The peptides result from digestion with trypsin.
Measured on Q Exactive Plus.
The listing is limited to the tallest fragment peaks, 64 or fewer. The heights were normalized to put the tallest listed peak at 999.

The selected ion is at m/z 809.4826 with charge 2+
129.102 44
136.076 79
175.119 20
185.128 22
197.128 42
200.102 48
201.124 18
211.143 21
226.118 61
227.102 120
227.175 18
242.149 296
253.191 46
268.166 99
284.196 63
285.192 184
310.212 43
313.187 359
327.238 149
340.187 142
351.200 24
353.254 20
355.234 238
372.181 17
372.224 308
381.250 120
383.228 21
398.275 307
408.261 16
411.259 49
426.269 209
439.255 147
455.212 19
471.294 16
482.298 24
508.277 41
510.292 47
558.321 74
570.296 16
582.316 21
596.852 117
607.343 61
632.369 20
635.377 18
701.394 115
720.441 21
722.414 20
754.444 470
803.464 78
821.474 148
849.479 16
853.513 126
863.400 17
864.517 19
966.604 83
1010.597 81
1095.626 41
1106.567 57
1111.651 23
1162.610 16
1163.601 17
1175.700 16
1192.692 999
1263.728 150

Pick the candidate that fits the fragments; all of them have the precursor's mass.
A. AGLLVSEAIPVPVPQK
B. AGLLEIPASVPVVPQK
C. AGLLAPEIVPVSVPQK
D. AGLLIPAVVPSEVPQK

Option C, AGLLAPEIVPVSVPQK.

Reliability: near certain
Labelled peaks: 372.224 -> y(3), 471.294 -> y(4), 558.321 -> y(5), 754.444 -> y(7), 853.513 -> y(8), 966.604 -> y(9), 1192.692 -> y(11), 596.852 -> y(11)^2, 1263.728 -> y(12), 632.369 -> y(12)^2, 242.149 -> b(3), 355.234 -> b(4), 426.269 -> b(5), 864.517 -> b(9), 129.102 -> y(1)-H2O, 408.261 -> b(5)-H2O, 327.238 -> a(4), 398.275 -> a(5), 185.128 -> internal LA, 197.128 -> internal VP, 226.118 -> internal PQ, 227.102 -> internal PE, 227.175 -> internal LL, 284.196 -> internal GLL, 310.212 -> internal IVP, 340.187 -> internal PEI, 383.228 -> internal VPVS, 439.255 -> internal PEIV, 635.377 -> internal PEIVPV